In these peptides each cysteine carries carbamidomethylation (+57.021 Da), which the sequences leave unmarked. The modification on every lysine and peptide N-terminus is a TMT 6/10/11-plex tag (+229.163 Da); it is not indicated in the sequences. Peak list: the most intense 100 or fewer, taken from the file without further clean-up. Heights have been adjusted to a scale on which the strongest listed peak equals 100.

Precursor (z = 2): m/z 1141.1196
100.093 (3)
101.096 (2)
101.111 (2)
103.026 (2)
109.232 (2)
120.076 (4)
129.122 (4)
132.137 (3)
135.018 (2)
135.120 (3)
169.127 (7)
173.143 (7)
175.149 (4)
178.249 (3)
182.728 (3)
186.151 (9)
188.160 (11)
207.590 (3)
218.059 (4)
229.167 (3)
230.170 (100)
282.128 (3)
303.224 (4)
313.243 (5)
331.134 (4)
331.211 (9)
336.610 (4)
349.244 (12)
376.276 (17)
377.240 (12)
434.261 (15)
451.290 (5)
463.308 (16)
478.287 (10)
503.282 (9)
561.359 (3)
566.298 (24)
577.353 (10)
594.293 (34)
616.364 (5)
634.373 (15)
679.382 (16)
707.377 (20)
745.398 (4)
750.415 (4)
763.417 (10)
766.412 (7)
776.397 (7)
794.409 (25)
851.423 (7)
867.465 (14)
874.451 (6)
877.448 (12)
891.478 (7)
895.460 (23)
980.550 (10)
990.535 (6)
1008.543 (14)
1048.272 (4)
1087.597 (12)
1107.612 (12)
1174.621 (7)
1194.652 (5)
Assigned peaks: 230.17 -> cleaved tag, 594.29 -> b3, 794.41 -> b5, 566.30 -> a3, 895.46 -> b6, 707.38 -> b4, 376.28 -> y1, 679.38 -> a4, 463.31 -> y2, 634.37 -> y4, 434.26 -> b2, 1008.54 -> b7, 867.47 -> a6, 877.45 -> b6-H2O, 349.24 -> a1, 1107.61 -> b8, 377.24 -> b1, 1087.60 -> y8, 763.42 -> y5, 980.55 -> a7, 577.35 -> y3, 766.41 -> a5, 776.40 -> b5-H2O, 891.48 -> y6, 1174.62 -> y9, 874.45 -> y6-NH3, 616.36 -> y4-H2O, 1194.65 -> b9, 218.06 -> internal GC
Match: FGCISTLVSPVQEGNSK
Chance of being right: 99%
Modified residues: only the fixed ones
Formula: C94[13C]8H167N23[15N]2O31S
Calculated mass: 2280.2190 Da
Matched intensity: 75%
Bond coverage: 15 of 16
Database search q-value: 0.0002
Species: Homo sapiens
Neutral mass: 2280.225 Da
Stretches of unproven order: P10-V11

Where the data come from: The sample was prepared from Homo sapiens. Secretomes dried, processed by SP3, digested with trypsin/LysC, TMT-labelled, pooled, high-pH reversed-phase fractionated into 8 fractions; nanoLC C18 50 cm, DDA on Q Exactive Plus or Orbitrap Fusion Lumos. Recorded for this sample: material: secretome (cell culture supernatant). Peptides were generated by digestion with trypsin.